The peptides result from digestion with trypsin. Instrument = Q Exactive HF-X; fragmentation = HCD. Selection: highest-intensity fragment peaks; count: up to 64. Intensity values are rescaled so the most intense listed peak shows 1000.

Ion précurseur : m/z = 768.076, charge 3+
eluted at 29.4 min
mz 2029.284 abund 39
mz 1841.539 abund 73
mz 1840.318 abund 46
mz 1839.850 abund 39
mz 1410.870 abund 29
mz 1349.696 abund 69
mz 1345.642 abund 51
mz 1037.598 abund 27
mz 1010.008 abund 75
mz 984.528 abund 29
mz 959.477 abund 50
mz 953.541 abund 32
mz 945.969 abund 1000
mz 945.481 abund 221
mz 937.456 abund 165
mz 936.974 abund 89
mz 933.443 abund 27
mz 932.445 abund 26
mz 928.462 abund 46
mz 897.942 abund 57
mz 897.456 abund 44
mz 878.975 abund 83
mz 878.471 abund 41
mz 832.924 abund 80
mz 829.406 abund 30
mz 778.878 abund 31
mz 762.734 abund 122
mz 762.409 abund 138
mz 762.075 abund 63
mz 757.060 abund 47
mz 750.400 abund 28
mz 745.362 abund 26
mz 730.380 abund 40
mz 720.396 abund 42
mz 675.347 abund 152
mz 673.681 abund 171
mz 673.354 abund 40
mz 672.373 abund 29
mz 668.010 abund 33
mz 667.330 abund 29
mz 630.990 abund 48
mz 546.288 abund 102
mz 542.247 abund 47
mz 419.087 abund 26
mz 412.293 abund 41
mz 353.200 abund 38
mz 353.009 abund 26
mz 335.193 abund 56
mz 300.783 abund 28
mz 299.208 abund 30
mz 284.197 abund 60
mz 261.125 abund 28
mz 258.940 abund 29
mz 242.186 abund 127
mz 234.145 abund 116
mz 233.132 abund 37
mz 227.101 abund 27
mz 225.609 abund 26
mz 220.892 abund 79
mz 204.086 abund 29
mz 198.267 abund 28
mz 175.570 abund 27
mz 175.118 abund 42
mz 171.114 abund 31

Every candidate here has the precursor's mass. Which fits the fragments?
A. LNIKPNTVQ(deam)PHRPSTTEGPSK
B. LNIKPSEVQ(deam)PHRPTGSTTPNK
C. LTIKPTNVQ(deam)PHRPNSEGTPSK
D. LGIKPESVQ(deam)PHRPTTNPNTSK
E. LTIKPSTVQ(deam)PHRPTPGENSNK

D, sequence LGIKPESVQ(deam)PHRPTTNPNTSK. The b and y ion matches total 1 for A, 0 for B, 1 for C, 17 for D and 2 for E.

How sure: 95%
Ions assigned: 171.114 -> b2, 227.101 -> internal PE, 234.145 -> y2, 242.186 -> internal IK, 284.197 -> b3, 299.208 -> internal GIK, 335.193 -> y3, 412.293 -> b4, 542.247 -> internal PESVQ(deam), 546.288 -> y5, 672.373 -> b12^2, 673.681 -> y18^3, 675.347 -> y12^2, 730.380 -> y20^3, 762.075 -> precursor-H2O^3, 762.409 -> precursor-NH3^3, 832.924 -> y15^2, 878.975 -> b16^2, 897.456 -> y16^2, 936.974 -> y17-H2O^2, 937.456 -> y17-NH3^2, 945.969 -> y17^2, 953.541 -> b9, 959.477 -> y9, 984.528 -> b18^2, 1010.008 -> y18^2, 1349.696 -> y12